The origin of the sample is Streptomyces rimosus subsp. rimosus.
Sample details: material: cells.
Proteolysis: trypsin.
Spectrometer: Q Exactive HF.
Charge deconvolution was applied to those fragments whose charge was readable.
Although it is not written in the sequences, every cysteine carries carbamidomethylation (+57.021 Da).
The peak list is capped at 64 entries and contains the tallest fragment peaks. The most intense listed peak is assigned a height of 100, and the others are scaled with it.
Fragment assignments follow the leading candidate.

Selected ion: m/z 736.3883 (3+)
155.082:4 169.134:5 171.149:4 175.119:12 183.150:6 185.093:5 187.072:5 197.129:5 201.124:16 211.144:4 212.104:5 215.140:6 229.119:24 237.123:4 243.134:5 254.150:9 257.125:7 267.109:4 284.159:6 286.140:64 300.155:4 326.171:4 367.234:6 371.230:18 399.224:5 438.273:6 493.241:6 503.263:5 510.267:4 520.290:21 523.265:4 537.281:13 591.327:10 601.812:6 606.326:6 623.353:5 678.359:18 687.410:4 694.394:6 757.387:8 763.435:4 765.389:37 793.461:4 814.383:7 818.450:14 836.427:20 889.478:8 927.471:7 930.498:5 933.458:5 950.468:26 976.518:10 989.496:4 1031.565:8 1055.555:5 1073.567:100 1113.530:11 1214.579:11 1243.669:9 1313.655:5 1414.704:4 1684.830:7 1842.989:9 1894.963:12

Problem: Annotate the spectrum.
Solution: y1 at 175.119; int(PGV) at 254.150; b3 at 257.125; int(PGVL) at 367.234; int(AVTV) at 371.230; int(PGVLA) at 438.273; b6-NH3 at 493.241; y4-NH3 at 503.263; b6 at 510.267; y4 at 520.290; y5 at 591.327; b7-NH3 at 606.326; b7 at 623.353; y6 at 678.359; b8 at 694.394; y14++ at 757.387; y7 at 765.389; b9 at 793.461; y8 at 836.427; y9-NH3 at 933.458; y9 at 950.468; y10 at 1113.530; y11 at 1214.579; y12 at 1313.655; y13 at 1414.704

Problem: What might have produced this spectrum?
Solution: AANPGVLAVTVTYNASSAPTFR
Probability: 99%
Competing matches: none

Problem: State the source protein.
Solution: Extracellular small neutral protease (snpA1, A0ABY3YSY9), residues 74 to 95.